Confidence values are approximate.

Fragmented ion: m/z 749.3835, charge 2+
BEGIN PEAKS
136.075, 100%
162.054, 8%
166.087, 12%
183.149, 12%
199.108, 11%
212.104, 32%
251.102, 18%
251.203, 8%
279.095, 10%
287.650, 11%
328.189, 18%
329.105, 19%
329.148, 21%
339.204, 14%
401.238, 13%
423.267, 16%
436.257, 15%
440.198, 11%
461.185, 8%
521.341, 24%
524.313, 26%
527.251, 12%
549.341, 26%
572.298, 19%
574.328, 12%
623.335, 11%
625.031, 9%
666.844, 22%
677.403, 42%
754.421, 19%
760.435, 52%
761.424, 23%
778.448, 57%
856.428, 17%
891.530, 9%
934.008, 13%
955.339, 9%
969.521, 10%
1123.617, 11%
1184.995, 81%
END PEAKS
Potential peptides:
1. (+304.21)-MLQTLYDYF	99%
Mods: a TMTpro tag on the N-terminus
Chemical formula: C65[13C]7H105N11[15N]2O19S
Mass error: -1.4 ppm
Intensity explained: 44%
Backbone bonds with an ion: 7 of 8
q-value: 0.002
Precursor neutral mass: 1496.752 Da
Assigned peaks: 136.075: imm Y | 166.087: y1 | 329.148: y2 | 436.257: b1 | 521.341: a2 | 549.341: b2 | 677.403: b3 | 760.435: b4-H2O | 761.424: b4-NH3 | 778.448: b4 | 891.530: b5

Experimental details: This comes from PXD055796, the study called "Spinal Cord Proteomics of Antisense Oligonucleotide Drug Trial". Taxon: Homo sapiens. Sample conditions: run type: fraction series; material: spinal cord tissue; extract: high-pH reversed-phase peptide fraction; fraction: 05. Protease: trypsin. Run on Orbitrap Astral, fragmented with HCD.